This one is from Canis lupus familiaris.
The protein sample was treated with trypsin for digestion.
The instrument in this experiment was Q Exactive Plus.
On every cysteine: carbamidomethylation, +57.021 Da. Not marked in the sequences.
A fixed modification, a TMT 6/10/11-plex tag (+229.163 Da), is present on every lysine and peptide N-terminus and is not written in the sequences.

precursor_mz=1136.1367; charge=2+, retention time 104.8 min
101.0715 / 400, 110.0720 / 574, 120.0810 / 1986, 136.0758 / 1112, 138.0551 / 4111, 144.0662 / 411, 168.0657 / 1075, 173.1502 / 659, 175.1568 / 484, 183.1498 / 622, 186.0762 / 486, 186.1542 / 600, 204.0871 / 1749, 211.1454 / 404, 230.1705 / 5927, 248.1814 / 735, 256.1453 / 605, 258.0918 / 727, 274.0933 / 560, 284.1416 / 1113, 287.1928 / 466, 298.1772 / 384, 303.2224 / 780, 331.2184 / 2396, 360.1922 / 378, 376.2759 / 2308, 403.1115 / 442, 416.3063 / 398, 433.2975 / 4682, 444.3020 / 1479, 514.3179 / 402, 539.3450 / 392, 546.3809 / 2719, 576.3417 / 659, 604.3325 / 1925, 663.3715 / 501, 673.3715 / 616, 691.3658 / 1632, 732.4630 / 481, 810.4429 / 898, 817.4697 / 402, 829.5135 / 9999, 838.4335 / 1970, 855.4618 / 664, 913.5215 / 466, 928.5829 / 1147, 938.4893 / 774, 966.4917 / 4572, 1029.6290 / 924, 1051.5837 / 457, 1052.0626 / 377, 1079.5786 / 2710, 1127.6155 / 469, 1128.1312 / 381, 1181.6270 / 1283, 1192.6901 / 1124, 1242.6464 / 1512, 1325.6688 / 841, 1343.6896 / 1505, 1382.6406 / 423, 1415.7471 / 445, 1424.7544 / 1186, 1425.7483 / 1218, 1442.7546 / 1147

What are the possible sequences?
TLCSFQIYTVPWLGK (almost certain)

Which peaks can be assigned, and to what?
101.0715 is Q immonium, 120.0810 is F immonium, 136.0758 is Y immonium, 230.1705 is intact tag, 256.1453 is int. PW-CO, 284.1416 is int. PW, 298.1772 is int. TVP, 303.2224 is a1+, 331.2184 is b1+, 376.2759 is y1+, 416.3063 is a2+, 433.2975 is y2+, 444.3020 is b2+, 546.3809 is y3+, 576.3417 is a3+, 604.3325 is b3+, 663.3715 is a4+, 691.3658 is b4+, 732.4630 is y4+, 810.4429 is a5+, 829.5135 is y5+, 838.4335 is b5+, 928.5829 is y6+, 966.4917 is b6+, 1029.6290 is y7+, 1051.5837 is a7+, 1079.5786 is b7+, 1127.6155 is p-NH3++, 1192.6901 is y8+, 1242.6464 is b8+, 1325.6688 is b9-H2O+, 1343.6896 is b9+, 1424.7544 is b10-H2O+, 1425.7483 is b10-H2O+ 13C, 1442.7546 is b10+

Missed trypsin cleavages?
There are none.

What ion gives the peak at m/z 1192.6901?
The annotation at m/z 1192.6901 is y8+, which stands for the last 8 residues (YTVPWLGK), charge 1+.

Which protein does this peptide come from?
Cystatin domain-containing protein (A0A8C0P7S5), residues 279 to 293.

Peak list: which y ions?
y1, y2, y3, y4, y5, y6, y7 and y8.